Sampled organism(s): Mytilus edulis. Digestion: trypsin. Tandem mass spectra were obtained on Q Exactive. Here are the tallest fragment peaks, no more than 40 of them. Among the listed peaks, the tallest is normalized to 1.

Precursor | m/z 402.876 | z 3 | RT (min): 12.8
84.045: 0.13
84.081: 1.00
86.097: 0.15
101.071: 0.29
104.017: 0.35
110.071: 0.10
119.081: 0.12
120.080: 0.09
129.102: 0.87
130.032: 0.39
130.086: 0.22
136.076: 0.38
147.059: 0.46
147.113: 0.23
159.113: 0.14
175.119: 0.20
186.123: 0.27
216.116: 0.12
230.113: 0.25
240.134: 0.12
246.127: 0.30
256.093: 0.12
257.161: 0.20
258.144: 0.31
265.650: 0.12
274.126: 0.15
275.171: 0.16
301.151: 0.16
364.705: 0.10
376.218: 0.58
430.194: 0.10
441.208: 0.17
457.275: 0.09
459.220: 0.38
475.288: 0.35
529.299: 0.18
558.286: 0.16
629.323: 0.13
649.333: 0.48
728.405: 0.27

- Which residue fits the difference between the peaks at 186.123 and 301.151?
  Gap of 115.028 observed, consistent with residue mass 115.027 for aspartate (D).

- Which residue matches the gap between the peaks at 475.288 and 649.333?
  Spacing 174.045 -> cysteine (C) with propionamide, residue mass 174.046.

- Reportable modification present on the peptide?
  Yes. Modification(s): propionamide on C7.

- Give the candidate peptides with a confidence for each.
  GKDSAVC(pam)VTQK
Estimated confidence: probable
Alternatives: -

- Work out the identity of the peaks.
  147.113 [y1], 275.171 [y2], 376.218 [y3], 475.288 [y4], 649.333 [y5], 186.123 [b2], 301.151 [b3], 459.220 [b5], 230.113 [b5++], 558.286 [b6], 129.102 [y1-H2O], 130.086 [y1-NH3], 257.161 [y2-H2O], 258.144 [y2-NH3], 457.275 [y4-H2O], 441.208 [b5-H2O], 84.045 [immonium Q-NH3], 84.081 [immonium K-NH3], 101.071 [immonium Q]

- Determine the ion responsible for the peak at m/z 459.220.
  You are looking at b5 at m/z 459.220, which corresponds to the first 5 residues (GKDSA), charge 1+.

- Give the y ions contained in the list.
  y1, y2, y3, y4 and y5.

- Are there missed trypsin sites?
  The count is 1, after K2.

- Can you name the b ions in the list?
  b2, b3, b5 and b6.